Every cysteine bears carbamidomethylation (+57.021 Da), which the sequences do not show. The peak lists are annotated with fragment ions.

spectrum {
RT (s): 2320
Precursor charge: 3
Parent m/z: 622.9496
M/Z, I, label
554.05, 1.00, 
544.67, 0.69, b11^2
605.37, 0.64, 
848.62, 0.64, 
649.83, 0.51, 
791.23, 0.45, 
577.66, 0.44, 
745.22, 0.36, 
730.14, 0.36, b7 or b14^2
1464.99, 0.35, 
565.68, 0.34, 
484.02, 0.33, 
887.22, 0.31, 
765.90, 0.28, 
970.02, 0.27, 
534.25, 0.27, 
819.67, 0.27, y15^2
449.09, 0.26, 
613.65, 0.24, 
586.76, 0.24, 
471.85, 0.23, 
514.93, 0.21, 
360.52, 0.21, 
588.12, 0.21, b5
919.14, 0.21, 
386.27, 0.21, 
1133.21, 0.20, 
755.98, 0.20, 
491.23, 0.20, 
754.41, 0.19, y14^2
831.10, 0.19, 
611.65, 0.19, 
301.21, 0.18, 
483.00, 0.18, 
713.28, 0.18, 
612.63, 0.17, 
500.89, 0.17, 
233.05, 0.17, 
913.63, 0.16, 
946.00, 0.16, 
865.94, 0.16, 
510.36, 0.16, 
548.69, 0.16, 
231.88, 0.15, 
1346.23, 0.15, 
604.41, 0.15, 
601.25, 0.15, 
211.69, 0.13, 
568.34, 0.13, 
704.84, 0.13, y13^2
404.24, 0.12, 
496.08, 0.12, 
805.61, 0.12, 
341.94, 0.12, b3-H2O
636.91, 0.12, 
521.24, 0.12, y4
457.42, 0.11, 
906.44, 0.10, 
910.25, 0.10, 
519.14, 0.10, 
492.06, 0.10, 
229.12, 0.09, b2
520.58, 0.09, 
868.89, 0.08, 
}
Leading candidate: NNMVEAAAEASEELM(ox)NK
How sure: 99%
Molecular formula: C74H123N21O31S2 | Error: +7.2 ppm | Share of listed intensity explained: 14% | Bonds covered: 6 of 16 | Observed mass: 1865.827 Da

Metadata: The proteins were cleaved with trypsin. Instrument and fragmentation method: LTQ Orbitrap, CID. Expect fragment mass errors of up to 0.5 m/z.